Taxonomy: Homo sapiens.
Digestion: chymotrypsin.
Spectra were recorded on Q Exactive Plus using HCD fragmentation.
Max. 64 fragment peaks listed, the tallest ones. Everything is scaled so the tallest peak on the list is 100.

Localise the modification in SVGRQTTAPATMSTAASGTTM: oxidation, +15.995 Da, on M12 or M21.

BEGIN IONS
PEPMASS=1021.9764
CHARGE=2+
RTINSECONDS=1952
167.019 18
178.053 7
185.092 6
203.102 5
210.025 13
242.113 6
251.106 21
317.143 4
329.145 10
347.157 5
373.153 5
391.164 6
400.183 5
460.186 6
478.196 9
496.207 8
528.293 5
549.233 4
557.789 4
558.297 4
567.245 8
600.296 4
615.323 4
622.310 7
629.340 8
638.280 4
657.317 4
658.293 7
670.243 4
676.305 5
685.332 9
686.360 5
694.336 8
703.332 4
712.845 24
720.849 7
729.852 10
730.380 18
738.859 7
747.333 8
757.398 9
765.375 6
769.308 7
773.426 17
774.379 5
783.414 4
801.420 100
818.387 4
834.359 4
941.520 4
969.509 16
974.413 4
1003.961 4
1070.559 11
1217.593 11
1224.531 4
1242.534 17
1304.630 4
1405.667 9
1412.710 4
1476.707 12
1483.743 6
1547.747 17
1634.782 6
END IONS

There is a fit between y2 at 251.106, b15 at 1476.707 and b16 at 1547.747 and M12, and none between y2 at 251.106, b15 at 1476.707 and b16 at 1547.747 and M21. site: M12 | peptide: SVGRQTTAPATM[Oxidation]STAASGTTM.

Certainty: 0.99
Matched peaks: int(TT-H2O) at 185.092 | int(TT) at 203.102 | y2 at 251.106 | int(ASGT) at 317.143 | int(SGTT) at 347.157 | y4-H2O at 391.164 | y5-H2O at 478.196 | y5 at 496.207 | b5 at 528.293 | y6-H2O at 549.233 | y6 at 567.245 | b12-H2O++ at 600.296 | b6 at 629.340 | y7 at 638.280 | b14-H2O++ at 694.336 | b14++ at 703.332 | b15-H2O++ at 729.852 | b7 at 730.380 | b15++ at 738.859 | b16-H2O++ at 765.375 | a8 at 773.426 | b16++ at 774.379 | b8-H2O at 783.414 | b8 at 801.420 | a10 at 941.520 | b10 at 969.509 | b11 at 1070.559 | b12 at 1217.593 | y13-H2O at 1224.531 | y13 at 1242.534 | b13 at 1304.630 | b14 at 1405.667 | b15-CH4SO at 1412.710 | b15 at 1476.707 | b16-CH4SO at 1483.743 | b16 at 1547.747 | b17 at 1634.782